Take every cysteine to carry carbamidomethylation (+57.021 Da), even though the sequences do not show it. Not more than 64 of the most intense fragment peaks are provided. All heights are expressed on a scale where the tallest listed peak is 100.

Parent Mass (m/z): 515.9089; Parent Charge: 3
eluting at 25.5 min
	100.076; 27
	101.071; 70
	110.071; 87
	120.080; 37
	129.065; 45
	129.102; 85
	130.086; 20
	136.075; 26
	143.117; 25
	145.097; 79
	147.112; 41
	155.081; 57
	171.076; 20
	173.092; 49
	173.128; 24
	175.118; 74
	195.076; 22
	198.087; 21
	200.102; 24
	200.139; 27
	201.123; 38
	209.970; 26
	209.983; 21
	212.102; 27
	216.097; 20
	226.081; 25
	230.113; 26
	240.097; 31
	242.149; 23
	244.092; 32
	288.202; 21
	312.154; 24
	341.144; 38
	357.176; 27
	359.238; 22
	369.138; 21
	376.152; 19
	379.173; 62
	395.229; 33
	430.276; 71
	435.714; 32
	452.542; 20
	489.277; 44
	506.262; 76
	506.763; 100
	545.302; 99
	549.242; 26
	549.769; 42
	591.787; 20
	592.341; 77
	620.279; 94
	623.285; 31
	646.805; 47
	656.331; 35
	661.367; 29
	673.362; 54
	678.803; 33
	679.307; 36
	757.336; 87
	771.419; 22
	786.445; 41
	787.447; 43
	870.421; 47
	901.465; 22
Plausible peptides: {"ATQM[Oxidation]DIIHAENMR": "99%"}
PTMs: oxidation on M4
Formula: C62H104N20O22S2
Precursor mass error: -1.7 ppm
Share of listed intensity explained: 35%
Bond coverage: 8 of 12
Precursor neutral mass: 1544.705 Da
Assigned peaks:
- 175.118: y_1
- 549.242: y_4
- 620.279: y_5
- 757.336: y_6
- 379.173: y_6(2+)
- 870.421: y_7
- 435.714: y_7(2+)
- 549.769: y_9(2+)
- 623.285: y_10(2+)
- 173.092: b_2
- 678.803: y_11-NH3(2+)
- 155.081: b_2-H2O
- 145.097: a_2
- 376.152: int(M[Oxidation]DI)
- 101.071: imm(Q)
- 110.071: imm(H)
- 679.307: y_11-NH3(2+)+i

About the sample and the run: The sample was sourced from Actinia fragacea. The sample: extract: SDT buffer protein extract, trypsin digest. Protease: trypsin. The measurements used Q Exactive HF as the mass spectrometer and HCD for fragmentation.